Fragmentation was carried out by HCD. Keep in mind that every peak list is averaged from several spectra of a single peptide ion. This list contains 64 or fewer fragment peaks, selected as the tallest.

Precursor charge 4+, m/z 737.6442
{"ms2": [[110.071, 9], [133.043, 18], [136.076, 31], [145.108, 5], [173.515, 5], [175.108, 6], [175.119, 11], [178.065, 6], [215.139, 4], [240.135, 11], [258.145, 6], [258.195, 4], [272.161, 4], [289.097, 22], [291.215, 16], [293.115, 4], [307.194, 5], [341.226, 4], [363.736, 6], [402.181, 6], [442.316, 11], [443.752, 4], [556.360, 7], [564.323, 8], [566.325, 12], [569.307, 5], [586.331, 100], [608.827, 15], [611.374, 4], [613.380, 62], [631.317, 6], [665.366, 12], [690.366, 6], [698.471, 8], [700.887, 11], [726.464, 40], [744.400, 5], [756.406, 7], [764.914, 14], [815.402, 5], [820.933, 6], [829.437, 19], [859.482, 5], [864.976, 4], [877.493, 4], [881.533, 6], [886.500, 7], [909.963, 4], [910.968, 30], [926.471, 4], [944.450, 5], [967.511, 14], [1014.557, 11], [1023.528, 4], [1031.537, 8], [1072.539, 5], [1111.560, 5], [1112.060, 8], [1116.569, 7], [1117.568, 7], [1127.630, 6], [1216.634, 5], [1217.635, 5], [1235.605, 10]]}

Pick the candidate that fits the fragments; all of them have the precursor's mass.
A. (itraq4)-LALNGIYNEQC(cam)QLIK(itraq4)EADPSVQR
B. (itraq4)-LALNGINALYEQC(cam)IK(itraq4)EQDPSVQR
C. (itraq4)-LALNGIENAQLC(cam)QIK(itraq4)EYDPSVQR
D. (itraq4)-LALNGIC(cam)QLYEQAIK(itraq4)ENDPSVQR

D
How many b and y ions match? 8 for A, 9 for B, 8 for C and 22 for D.

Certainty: 99%
Identified fragments:
imm(C(cam)) 133.043
imm(Y) 136.076
intact tag 145.108
y1 175.119
b1 258.195
int. C(cam)Q 289.097
int. YE 293.115
int. IC(cam)Q 402.181
b3 442.316
b4 556.360
y5-NH3 569.307
y5 586.331
y9++ 608.827
b5 613.380
int. K(itraq4)END 631.317
y10++ 665.366
a6 698.471
y11++ 700.887
b6 726.464
y12-NH3++ 756.406
y12++ 764.914
y7 815.402
y13-NH3++ 820.933
y13++ 829.437
b7 886.500
y14++ 910.968
y8 944.450
y15++ 967.511
b8 1014.557
y16++ 1031.537
y17++ 1111.560
y17++ isotope 1112.060
b9 1127.630
y9 1216.634
y9 isotope 1217.635